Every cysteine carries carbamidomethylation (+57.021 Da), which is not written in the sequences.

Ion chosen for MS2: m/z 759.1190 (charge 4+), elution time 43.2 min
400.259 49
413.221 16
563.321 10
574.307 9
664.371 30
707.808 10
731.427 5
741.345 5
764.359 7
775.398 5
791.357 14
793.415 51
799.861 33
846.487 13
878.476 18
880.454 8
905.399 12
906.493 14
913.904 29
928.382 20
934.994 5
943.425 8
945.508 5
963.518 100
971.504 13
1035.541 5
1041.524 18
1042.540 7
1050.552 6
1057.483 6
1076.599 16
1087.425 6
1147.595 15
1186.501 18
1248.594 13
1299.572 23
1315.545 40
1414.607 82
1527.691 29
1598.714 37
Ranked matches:
1. NNAIVCNIGHFDNEIDMLGLETYPGVK, probability 0.90
Modified residues: only the fixed ones
Formula: C132H205N35O43S2
Calculated monoisotopic mass: 3032.4372 Da
Error: +3.2 ppm
Explained intensity: 52%
Cleavages seen: 10 of 26
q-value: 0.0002
Neutral mass: 3032.447 Da
Stretches of unproven order: N1-I4, V5-E14, I15-D16, P24-K27
Fragment matches: 400.259 y4; 413.221 b4; 563.321 y5; 664.371 y6; 775.398 y7-H2O; 791.357 b14-NH3++; 793.415 y7; 799.861 b14++; 905.399 b16-NH3++; 906.493 y8; 913.904 b16++; 945.508 y9-H2O; 963.518 y9; 1076.599 y10; 1598.714 b14

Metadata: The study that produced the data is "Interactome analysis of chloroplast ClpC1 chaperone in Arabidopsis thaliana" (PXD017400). The sample derives from Arabidopsis thaliana. Experimental condition: material: rosette leaf, StrepTactin affinity eluate. Proteins were subjected to digestion with trypsin. The mass spectrometer used for acquisition was Q Exactive.